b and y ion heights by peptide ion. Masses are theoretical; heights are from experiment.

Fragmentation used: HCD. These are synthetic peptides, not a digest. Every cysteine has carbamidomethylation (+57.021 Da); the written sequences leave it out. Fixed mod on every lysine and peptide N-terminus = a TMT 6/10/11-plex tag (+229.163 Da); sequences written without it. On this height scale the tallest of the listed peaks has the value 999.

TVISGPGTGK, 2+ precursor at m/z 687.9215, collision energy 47
331.2179 999 b1
376.2757 330 y1
430.2863 729 b2
433.2972 230 y2
534.3448 90 y3
543.3704 250 b3
591.3663 70 y4
630.4024 130 b4
687.4238 80 b5
688.4191 240 y5
745.4406 150 y6
832.4726 140 y7
841.4981 20 b7
942.5458 20 b8
945.5566 30 y8

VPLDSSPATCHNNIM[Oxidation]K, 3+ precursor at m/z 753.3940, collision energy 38
329.2386 999 b1
376.2757 450 y1
426.2914 30 b2
501.2736 80 y6++
523.3112 190 y2
539.3754 80 b3
631.8128 30 y8++
636.3952 90 y3
654.4024 270 b4
697.8504 80 b11++
715.8577 80 y10++
750.4381 100 y4
754.8719 140 b12++
802.8898 40 y12++
811.8934 70 b13++
828.4664 400 b6
860.4032 30 y13++
864.4811 80 y5
868.4354 30 b14++
965.4716 50 y15++
996.5563 100 b8
1001.5400 30 y6
1097.6040 110 b9
1257.6346 80 b10

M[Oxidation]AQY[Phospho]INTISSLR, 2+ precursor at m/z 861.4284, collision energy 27
175.1190 939 y1
288.2030 150 y2
375.2350 260 y3
377.2056 999 b1
448.2427 430 b2
462.2671 809 y4
575.3511 260 y5
576.3013 200 b3
676.3988 180 y6
790.4418 290 y7
819.3309 200 b4
903.5258 210 y8
932.4150 210 b5
1046.4580 90 b6
1146.5554 170 y9
1147.5056 140 b7
1260.5897 190 b8
1274.6140 150 y10
1345.6511 649 y11
1547.7378 110 b11

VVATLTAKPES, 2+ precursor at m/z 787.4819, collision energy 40
235.0925 10 y2
329.2386 999 b1
332.1452 110 y3
428.3070 539 b2
499.3441 370 b3
538.3135 20 y8++
600.3918 350 b4
621.9129 220 b8++
689.4031 170 y4
713.4759 170 b5
734.9606 30 b10++
760.4402 70 y5
814.5236 170 b6
861.4879 80 y6
885.5607 70 b7
974.5720 30 y7
1075.6196 30 y8
1146.6567 40 y9
1245.7252 30 y10

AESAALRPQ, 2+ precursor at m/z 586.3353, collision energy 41
147.0764 190 y1
244.1292 939 y2
301.2073 210 b1
430.2499 220 b2
464.7743 260 b7++
513.3143 110 y4
517.2819 250 b3
588.3190 689 b4
655.3886 130 y6
659.3562 999 b5
742.4206 400 y7
772.4402 410 b6
871.4632 320 y8

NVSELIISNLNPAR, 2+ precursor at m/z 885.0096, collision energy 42
175.1190 440 y1
246.1561 20 y2
343.2088 350 y3
344.2131 999 b1
443.2816 270 b2
457.2518 80 y4
530.3136 190 b3
570.3358 70 y5
659.3562 569 b4
684.3787 50 y6
771.4108 120 y7
772.4402 559 b5
884.4948 120 y8
885.5243 430 b6
997.5789 80 y9
998.6083 80 b7
1085.6404 30 b8
1110.6630 100 y10
1199.6833 20 b9
1239.7056 20 y11
1326.7375 100 y12
1425.8060 40 y13
1426.8103 20 b11

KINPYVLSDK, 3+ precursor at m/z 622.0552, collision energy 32
294.2177 90 b1++
346.2130 10 y4++
350.7597 110 b2++
376.2757 340 y1
407.7812 779 b3++
456.3076 170 b4++
491.3027 140 y2
525.8053 70 y7++
537.8392 999 b5++
578.3347 529 y3
587.3734 949 b6++
643.9155 320 b7++
687.4315 60 b8++
691.4188 500 y4
700.5121 30 b2
744.9449 110 b9++
790.4872 210 y5
814.5551 100 b3
953.5505 40 y6
1050.6033 90 y7
1074.6711 20 b5
1164.6462 20 y8
1173.7396 20 b6

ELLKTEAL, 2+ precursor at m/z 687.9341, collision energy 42
132.1019 50 y1
359.2128 999 b1
471.8231 250 b4++
472.2969 809 b2
522.3469 210 b5++
585.3809 549 b3
586.8682 470 b6++
622.3867 190 b7++
790.4872 280 y5
903.5712 140 y6

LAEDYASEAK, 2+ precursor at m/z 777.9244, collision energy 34
343.2543 719 b1
376.2757 490 y1
414.2914 400 b2
447.3128 579 y2
543.3340 330 b3
576.3555 160 y3
658.3609 999 b4
663.3875 370 y4
734.4246 260 y5
821.4243 220 b5
892.4614 180 b6
897.4879 440 y6
979.4934 80 b7
1012.5148 140 y7
1108.5360 130 b8
1141.5575 80 y8
1179.5731 60 b9
1212.5946 150 y9

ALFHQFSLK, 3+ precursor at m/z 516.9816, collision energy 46
301.2073 569 b1
349.7130 50 b4++
376.2757 360 y1
413.7423 40 b5++
414.2914 999 b2
489.3598 140 y2
561.3598 829 b3
576.3918 240 y3
698.4187 90 b4
723.4603 120 y4
851.5188 20 y5

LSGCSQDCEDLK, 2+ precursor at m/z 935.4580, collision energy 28
343.2543 320 b1
376.2757 350 y1
430.2863 150 b2
487.3078 60 b3
489.3598 999 y2
604.3867 140 y3
647.3384 80 b4
733.4293 40 y4
734.3704 50 b5
764.3345 30 y11++
862.4290 70 b6
893.4600 380 y5
977.4559 350 b7
1008.4869 70 y6
1136.5455 30 y7
1137.4866 20 b8
1223.5775 40 y8
1266.5292 40 b9
1381.5562 260 b10
1383.6082 10 y9
1440.6296 30 y10
1494.6403 30 b11
1527.6616 60 y11